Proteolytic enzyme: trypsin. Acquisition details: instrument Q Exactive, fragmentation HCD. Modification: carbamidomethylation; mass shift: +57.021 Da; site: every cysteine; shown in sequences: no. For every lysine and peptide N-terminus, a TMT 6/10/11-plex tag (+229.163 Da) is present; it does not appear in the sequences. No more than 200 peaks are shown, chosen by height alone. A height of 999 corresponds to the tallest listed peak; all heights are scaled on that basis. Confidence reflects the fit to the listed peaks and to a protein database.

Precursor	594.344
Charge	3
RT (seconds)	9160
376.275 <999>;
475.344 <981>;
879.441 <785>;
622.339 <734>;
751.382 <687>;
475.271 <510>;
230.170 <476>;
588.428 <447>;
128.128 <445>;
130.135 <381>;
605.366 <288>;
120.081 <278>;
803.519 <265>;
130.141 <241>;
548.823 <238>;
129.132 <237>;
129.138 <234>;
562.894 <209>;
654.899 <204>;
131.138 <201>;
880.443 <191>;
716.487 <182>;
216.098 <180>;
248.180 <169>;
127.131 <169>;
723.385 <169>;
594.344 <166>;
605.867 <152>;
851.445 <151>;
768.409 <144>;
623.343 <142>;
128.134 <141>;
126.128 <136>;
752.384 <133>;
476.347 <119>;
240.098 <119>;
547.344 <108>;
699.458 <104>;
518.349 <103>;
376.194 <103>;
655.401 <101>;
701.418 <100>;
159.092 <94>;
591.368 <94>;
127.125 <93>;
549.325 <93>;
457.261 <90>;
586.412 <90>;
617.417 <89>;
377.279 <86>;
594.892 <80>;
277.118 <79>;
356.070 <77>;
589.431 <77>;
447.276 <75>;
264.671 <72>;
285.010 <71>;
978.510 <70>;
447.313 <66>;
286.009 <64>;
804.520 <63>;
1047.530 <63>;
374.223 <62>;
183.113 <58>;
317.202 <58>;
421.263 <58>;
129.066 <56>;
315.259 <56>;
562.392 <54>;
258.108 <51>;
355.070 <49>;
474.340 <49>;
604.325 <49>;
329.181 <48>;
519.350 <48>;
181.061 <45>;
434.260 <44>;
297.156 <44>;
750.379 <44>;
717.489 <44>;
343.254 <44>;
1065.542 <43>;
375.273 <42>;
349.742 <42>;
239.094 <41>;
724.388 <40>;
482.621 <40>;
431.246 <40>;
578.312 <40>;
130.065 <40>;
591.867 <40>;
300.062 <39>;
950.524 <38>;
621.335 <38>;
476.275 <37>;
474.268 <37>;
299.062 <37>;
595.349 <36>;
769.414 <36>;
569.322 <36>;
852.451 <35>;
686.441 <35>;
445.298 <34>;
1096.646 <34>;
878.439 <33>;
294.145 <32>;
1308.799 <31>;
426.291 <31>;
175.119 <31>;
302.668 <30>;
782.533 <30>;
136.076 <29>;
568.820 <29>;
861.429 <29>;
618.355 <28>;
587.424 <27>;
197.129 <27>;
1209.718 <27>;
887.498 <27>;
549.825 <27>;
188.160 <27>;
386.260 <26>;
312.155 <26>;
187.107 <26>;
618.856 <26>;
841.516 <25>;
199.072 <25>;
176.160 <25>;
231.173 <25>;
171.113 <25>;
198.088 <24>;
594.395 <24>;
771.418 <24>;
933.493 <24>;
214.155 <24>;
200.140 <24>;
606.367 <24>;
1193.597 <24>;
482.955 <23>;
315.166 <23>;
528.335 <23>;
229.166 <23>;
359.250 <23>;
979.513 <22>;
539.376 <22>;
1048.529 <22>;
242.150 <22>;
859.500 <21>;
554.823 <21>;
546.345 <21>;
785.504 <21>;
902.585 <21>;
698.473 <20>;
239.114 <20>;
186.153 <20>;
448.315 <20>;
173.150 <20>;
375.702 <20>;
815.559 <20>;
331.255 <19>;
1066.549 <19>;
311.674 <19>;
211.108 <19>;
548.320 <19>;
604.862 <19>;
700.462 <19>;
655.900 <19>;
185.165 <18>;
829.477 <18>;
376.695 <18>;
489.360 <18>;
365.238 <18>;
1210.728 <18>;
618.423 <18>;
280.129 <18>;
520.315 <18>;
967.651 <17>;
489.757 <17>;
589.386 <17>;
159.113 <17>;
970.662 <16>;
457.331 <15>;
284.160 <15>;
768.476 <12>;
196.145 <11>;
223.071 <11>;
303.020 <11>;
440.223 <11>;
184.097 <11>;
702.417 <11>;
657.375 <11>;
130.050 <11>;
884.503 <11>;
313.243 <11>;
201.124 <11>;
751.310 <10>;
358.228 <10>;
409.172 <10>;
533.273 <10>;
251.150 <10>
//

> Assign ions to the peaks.
y1 (376.275) | y2 (475.344) | b6 (879.441) | b4 (622.339) | b5 (751.382) | b3 (475.271) | tag ion (230.170) | y3 (588.428) | reporter ion (128.128) | reporter ion (130.135) | Imm-F (120.081) | y5 (803.519) | reporter ion (130.141) | reporter ion (129.132) | reporter ion (129.138) | reporter ion (131.138) | b6 M+1 (880.443) | y4 (716.487) | internal-SQ (216.098) | reporter ion (127.131) | a5 (723.385) | prec+++ (594.344) | a6 (851.445) | b4 M+1 (623.343) | reporter ion (128.134) | reporter ion (126.128) | b5 M+1 (752.384) | y2 M+1 (476.347) | internal-EQ-H2O (240.098) | y4-NH3 (699.458) | reporter ion (127.125) | b3-H2O (457.261) | y1 M+1 (377.279) | internal-FE (277.118) | y3 M+1 (589.431) | a3 (447.276) | b7 (978.510) | y5 M+1 (804.520) | b8-H2O (1047.530) | b2 (374.223) | b1 (317.202) | internal-EQ (258.108) | b4-H2O (604.325) | internal-SQL (329.181) | internal-QVS-H2O (297.156) | y4 M+1 (717.489) | b8 (1065.542) | a5 M+1 (724.388) | b3 M+1 (476.275) | a6 M+1 (852.451) | b6-H2O (861.429) | internal-VS (187.107) | tag ion M+1 (231.173) | internal-SQ-H2O (198.088) | internal-QL-CO (214.155) | b9 (1193.597) | internal-QVS (315.166) | y1-NH3 (359.250) | b7 M+1 (979.513) | b8-H2O M+1 (1048.529) | internal-QL (242.150) | y5-H2O (785.504) | y6 (902.585) | y4-H2O (698.473) | b8 M+1 (1066.549) | y4-NH3 M+1 (700.462) | internal-VS-CO (159.113) | y2-H2O (457.331)

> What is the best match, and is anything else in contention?
SGTFEQVSQLVK, probability 99%

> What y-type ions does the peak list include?
y1, y2, y3, y4, y5 and y6.